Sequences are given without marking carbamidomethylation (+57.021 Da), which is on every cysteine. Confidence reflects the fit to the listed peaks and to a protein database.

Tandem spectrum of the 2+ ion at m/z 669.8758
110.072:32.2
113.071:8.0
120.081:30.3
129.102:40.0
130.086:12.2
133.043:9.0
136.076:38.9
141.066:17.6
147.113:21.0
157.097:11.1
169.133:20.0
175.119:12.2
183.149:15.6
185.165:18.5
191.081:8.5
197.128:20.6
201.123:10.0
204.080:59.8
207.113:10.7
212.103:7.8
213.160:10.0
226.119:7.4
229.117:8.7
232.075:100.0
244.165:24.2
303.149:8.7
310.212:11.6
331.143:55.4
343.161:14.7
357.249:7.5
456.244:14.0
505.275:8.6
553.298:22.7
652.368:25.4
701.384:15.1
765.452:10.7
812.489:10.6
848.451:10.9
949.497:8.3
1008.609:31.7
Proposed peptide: CAVPVINEVLPK
Chance of being right: 0.99
Mods: only the fixed ones; Explained intensity: 69%; Bonds covered: 6 of 11; Stretches of unproven order: C1-A2, P4-V5, I6-V9
Assigned peaks: 147.11 y1, 244.17 y2, 357.25 y3, 812.49 y7, 1008.61 y9, 232.08 b2, 331.14 b3, 129.10 y1-H2O, 130.09 y1-NH3, 133.04 a1, 204.08 a2, 303.15 a3, 169.13 internal-VP-CO, 185.17 internal-VI-CO, 197.13 internal-VP, 201.12 internal-EV-CO, 213.16 internal-VI, 229.12 internal-EV, 310.21 internal-PVI, 343.16 internal-NEV, 456.24 internal-VINE, 553.30 internal-PVINE, 652.37 internal-PVINEV

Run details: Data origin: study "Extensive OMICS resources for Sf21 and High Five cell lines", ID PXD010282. Species in the dataset: Spodoptera frugiperda and Trichoplusia ni. Sample conditions: strain: Sf21; material: cells; extract: tryptic peptides, high pH reversed-phase prefractionated; method: MaxQuant Andromeda peak list, HCD FTMS. Proteins were cut into peptides with trypsin. The software merged each recognised isotope cluster into one peak at charge 1.